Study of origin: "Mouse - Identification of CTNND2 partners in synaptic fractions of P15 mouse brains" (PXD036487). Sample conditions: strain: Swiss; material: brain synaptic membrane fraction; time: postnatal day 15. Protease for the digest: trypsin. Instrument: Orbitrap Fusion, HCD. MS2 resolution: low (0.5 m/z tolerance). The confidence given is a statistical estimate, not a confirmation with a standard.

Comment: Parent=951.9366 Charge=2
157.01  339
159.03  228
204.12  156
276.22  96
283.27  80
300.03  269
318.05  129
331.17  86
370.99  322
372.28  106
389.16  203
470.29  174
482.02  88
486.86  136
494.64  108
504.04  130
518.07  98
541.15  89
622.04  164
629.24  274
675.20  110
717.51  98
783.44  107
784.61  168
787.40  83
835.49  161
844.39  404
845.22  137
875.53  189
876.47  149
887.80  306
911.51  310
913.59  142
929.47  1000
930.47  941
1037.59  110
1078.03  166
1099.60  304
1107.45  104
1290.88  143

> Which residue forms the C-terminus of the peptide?
Lysine (K)

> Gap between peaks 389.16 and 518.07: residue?
The spacing of 128.91 matches glutamate (E), whose residue mass is 129.04.

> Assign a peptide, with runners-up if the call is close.
[Acetyl]-SSTAENGDAVPGKQNEEK, near certain, 99%

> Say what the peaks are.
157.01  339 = n/a
159.03  228 = n/a
204.12  156 = n/a
276.22  96 = y2
283.27  80 = n/a
300.03  269 = b3-H2O
318.05  129 = b3
331.17  86 = n/a
370.99  322 = b4-H2O
372.28  106 = n/a
389.16  203 = b4
470.29  174 = n/a
482.02  88 = n/a
486.86  136 = n/a
494.64  108 = n/a
504.04  130 = n/a
518.07  98 = b5
541.15  89 = n/a
622.04  164 = n/a
629.24  274 = y5-H2O or b13++
675.20  110 = n/a
717.51  98 = n/a
783.44  107 = n/a
784.61  168 = y15-H2O++
787.40  83 = b8-NH3
835.49  161 = n/a
844.39  404 = y16++
845.22  137 = n/a
875.53  189 = b9
876.47  149 = n/a
887.80  306 = y17++
911.51  310 = y8-H2O
913.59  142 = n/a
929.47  1000 = y8
930.47  941 = n/a
1037.59  110 = n/a
1078.03  166 = n/a
1099.60  304 = y10
1107.45  104 = n/a
1290.88  143 = n/a

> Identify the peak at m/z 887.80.
m/z 887.80 corresponds to y17++, i.e. the last 17 residues (STAENGDAVPGKQNEEK), charge 2+.